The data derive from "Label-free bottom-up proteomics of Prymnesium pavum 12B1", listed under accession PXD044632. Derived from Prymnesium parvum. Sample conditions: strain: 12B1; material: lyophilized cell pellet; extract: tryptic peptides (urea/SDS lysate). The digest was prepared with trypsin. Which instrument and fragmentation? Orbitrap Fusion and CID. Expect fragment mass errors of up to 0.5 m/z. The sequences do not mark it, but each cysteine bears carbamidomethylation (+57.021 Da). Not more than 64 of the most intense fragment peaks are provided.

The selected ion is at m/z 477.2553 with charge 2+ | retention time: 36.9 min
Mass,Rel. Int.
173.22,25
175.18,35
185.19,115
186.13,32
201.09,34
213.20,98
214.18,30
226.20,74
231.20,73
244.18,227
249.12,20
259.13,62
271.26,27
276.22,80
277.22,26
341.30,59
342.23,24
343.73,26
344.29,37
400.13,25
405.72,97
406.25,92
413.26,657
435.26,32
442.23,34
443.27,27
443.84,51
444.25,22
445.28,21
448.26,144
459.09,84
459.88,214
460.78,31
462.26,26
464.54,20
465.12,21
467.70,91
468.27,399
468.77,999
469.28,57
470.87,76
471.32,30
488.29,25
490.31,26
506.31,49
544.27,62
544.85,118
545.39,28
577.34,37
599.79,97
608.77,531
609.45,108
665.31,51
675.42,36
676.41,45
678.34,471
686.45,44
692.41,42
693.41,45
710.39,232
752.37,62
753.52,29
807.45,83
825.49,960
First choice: KFTEGFPK - 0.99
Mass error: -6.0 ppm | Bond coverage: 6 of 7 | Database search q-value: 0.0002 | Source protein: NAD-dependent epimerase/dehydratase domain-containing protein (AB1Y20_003681, A0AB34J5H8) | Protein positions: 10-17 | Taxon: Prymnesium parvum | Precursor neutral mass: 952.496 Da | Residues the ladder does not order: G5-F6
Fragment assignments:
mz,ion
825.49,y(7)
413.26,y(7)++
678.34,y(6)
468.27,p-H2O++
710.39,b(6)
244.18,y(2)
448.26,y(4)
807.45,b(7)
276.22,b(2)
226.20,y(2)-H2O
259.13,b(2)-NH3
506.31,b(4)
693.41,b(6)-NH3
692.41,b(6)-H2O
577.34,y(5)
488.29,b(4)-H2O